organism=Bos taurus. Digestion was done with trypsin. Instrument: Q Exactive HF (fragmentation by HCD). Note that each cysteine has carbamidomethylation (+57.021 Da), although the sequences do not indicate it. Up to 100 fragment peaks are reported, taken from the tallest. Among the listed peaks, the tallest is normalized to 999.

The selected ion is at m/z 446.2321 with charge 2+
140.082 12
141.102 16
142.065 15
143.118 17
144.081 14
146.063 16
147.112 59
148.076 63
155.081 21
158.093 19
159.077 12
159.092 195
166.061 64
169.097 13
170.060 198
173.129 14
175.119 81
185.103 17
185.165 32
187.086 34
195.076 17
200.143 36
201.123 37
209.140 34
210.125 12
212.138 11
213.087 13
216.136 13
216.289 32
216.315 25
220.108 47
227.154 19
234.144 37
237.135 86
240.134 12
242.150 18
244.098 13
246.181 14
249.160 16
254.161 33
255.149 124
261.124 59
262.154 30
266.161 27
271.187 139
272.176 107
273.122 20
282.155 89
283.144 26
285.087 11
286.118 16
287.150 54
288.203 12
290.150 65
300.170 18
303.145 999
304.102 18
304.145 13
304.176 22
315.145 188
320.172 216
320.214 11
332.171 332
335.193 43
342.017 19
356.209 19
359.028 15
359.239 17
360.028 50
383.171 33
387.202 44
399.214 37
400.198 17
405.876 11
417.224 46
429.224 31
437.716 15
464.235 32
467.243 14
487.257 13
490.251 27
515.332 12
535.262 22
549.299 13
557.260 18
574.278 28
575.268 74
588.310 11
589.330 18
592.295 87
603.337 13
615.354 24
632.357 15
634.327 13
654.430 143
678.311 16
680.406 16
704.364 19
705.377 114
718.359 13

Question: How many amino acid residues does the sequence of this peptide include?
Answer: Its length is 7 residues.

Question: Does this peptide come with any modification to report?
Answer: No.

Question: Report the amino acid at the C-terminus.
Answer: K, that is, lysine.

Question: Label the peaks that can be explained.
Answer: 147.112 y1 +K; 234.144 y2 +S; 335.193 y3 +T; 464.235 y4 +E; 592.295 y5 +Q; 705.377 y6 +L; 300.170 b2 +WL; 216.136 y2-H2O; 574.278 y5-H2O; 575.268 y5-NH3; 272.176 a2; 437.716 precursor-NH3++; 159.092 immonium W

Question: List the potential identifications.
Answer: WLQETSK
Conf.: 0.99

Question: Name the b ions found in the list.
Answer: b2.

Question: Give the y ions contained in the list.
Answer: y1, y2, y3, y4, y5 and y6.